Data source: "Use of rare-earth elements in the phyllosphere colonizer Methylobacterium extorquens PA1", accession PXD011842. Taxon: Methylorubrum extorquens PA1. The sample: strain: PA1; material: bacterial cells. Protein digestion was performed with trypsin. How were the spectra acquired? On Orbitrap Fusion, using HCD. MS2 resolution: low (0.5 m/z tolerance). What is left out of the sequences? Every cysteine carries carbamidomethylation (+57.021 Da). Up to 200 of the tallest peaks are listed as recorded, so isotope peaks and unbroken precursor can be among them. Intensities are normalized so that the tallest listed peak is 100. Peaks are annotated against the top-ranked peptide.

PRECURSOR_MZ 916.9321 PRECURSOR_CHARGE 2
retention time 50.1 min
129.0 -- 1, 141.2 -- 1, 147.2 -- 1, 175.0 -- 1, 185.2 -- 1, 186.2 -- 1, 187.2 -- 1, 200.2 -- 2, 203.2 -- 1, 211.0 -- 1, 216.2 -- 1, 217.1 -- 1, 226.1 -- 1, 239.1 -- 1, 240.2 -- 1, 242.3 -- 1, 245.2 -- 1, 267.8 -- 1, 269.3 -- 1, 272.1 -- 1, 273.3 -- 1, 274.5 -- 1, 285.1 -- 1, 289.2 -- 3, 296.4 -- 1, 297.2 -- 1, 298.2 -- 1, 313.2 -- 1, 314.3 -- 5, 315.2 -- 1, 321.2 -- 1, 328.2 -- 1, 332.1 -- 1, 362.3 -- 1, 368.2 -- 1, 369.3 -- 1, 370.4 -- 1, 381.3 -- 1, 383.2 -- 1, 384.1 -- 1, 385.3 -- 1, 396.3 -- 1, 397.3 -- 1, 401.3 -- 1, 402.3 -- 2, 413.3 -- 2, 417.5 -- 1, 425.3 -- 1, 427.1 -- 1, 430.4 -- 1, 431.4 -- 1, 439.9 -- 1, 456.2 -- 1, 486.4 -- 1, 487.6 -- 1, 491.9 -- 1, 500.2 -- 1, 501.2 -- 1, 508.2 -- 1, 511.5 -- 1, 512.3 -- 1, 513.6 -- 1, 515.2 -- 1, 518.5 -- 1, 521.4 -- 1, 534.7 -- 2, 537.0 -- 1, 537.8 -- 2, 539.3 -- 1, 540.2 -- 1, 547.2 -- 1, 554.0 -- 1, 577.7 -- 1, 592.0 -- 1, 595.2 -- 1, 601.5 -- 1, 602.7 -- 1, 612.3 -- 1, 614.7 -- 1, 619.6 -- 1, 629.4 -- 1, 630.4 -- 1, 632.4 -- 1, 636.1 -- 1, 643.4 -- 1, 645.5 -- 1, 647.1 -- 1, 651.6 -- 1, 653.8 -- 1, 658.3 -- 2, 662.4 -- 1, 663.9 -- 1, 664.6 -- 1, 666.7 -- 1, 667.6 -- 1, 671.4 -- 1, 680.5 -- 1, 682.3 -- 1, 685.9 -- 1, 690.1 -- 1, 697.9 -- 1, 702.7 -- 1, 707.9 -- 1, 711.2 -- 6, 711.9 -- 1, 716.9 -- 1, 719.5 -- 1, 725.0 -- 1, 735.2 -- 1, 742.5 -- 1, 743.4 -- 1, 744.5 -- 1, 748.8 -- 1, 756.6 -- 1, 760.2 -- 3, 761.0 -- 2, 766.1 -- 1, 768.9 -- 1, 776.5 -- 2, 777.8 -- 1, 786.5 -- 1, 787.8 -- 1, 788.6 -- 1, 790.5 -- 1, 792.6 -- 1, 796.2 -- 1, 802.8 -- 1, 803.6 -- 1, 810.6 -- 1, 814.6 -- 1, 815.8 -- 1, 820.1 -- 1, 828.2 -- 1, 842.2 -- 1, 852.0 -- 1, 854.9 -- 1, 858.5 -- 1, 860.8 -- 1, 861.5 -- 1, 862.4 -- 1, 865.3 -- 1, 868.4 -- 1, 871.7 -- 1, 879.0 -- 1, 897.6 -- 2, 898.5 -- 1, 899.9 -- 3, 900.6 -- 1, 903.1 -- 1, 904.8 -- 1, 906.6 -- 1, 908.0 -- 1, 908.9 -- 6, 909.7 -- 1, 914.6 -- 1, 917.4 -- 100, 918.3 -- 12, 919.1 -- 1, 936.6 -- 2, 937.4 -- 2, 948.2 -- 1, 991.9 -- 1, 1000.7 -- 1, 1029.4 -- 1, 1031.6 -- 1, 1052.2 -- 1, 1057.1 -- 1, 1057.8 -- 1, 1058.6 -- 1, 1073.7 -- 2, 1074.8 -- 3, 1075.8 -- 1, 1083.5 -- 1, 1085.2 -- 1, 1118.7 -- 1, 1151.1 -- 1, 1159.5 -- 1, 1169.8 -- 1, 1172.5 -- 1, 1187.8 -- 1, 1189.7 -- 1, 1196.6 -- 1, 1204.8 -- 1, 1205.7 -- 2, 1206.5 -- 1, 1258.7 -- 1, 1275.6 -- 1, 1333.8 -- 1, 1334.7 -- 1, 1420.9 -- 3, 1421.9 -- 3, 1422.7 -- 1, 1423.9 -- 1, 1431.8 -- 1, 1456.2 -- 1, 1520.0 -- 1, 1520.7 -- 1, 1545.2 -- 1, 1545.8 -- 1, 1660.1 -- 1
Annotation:
289.2	y2
402.3	y3
662.4	y5
776.5	y6
936.6	y7
1073.7	y8
1204.8	y9
1333.8	y10
1420.9	y11
711.2	y11 2+
186.2	b3
314.3	b4
413.3	b5
500.2	b6
629.4	b7
897.6	b9
1431.8	b13
396.3	b5-NH3
612.3	b7-NH3
601.5	a7
908.0	precursor-H2O 2+
908.9	precursor-NH3 2+
397.3	b5-NH3 isotope
898.5	b9 isotope
937.4	y7 isotope
1334.7	y10 isotope
1421.9	y11 isotope
Sequences that fit:
* GGAQVSEMHCNFLINR - secure
PTMs: only the fixed ones
Chemical formula: C76H121N25O24S2
Theoretical neutral mass: 1831.8458 Da
Precursor mass error: +2.1 ppm
Share of listed intensity explained: 17%
Backbone bonds with an ion: 11 of 15
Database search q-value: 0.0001
From protein: UDP-N-acetylenolpyruvoylglucosamine reductase (murB, A9VWV7)
Residues: 253-268
Species: Methylorubrum extorquens
Measured neutral mass: 1831.850 Da